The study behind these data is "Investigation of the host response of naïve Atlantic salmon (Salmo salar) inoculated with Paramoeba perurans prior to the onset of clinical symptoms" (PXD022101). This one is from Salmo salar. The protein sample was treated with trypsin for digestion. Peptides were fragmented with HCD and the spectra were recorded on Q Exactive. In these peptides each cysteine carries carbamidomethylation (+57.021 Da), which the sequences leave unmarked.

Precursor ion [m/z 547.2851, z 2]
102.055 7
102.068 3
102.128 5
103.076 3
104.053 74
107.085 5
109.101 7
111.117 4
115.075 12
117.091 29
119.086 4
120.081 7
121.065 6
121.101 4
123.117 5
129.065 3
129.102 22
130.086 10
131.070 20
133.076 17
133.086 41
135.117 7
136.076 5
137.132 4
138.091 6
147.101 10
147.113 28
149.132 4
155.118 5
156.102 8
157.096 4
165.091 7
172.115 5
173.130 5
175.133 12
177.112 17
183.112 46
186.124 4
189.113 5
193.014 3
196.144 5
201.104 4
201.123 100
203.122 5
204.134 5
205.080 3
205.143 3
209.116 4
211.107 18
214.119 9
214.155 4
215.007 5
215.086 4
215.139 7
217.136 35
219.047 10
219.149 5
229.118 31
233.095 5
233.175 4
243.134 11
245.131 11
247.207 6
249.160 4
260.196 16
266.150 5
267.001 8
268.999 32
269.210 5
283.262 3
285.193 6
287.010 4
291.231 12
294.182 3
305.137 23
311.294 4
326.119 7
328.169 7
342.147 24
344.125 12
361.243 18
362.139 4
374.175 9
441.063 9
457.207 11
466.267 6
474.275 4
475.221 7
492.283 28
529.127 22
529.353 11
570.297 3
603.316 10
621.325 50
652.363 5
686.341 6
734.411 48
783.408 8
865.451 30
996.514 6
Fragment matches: 147.11: y1; 260.20: y2; 361.24: y3; 492.28: y4; 621.33: y5; 734.41: y6; 865.45: y7; 229.12: b2; 129.10: y1-H2O; 130.09: y1-NH3; 474.28: y4-H2O; 603.32: y5-H2O; 211.11: b2-H2O; 342.15: b3-H2O; 102.06: a1; 201.12: a2; 215.09: MT-H2O internal; 215.14: TL internal; 217.14: ML-CO internal; 233.10: MT internal; 243.13: LE internal; 245.13: ML internal; 344.13: EMT-H2O internal; 362.14: EMT internal; 374.18: MLE internal; 475.22: LEMT internal; 104.05: immonium M
Candidate sequences:
  EVMLEMTLK - 99%
Modifications: none
Chemical formula: C47H84N10O15S2
Error: -0.2 ppm
Share of listed intensity explained: 50%
Cleavages seen: 7 of 8
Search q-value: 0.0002